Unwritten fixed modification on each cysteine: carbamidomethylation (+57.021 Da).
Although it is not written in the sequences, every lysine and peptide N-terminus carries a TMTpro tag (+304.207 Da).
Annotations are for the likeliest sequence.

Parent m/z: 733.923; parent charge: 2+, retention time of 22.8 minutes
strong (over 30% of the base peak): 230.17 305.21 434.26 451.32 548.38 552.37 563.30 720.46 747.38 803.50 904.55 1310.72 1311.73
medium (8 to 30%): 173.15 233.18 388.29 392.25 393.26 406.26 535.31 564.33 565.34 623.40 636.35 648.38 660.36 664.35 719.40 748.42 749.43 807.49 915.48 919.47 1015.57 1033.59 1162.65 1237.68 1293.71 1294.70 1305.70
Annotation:
451.32,y1 +K
552.37,y2 +T
623.40,y3 +A
720.46,y4 +P
807.49,y5 +S
904.55,y6 +P
1033.59,y7 +E
434.26,b1 +E
563.30,b2 +E
660.36,b3 +P
747.38,b4 +S
915.48,b6 +PA
1015.57,y7-H2O
406.26,a1
535.31,a2
305.21,intact tag
Best hit: EEPSPATK
Match confidence: 0.99
PTMs: only the fixed ones
Formula: C52[13C]14H109N11[15N]4O21
Theoretical neutral mass: 1465.8274 Da
Explained intensity: 52%
Bonds covered: 7 of 7
Organism: Mus musculus

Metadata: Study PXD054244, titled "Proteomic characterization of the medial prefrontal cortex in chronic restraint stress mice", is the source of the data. Taxonomy: Mus musculus. The protease here was trypsin. The instrument in this experiment was Orbitrap Fusion Lumos.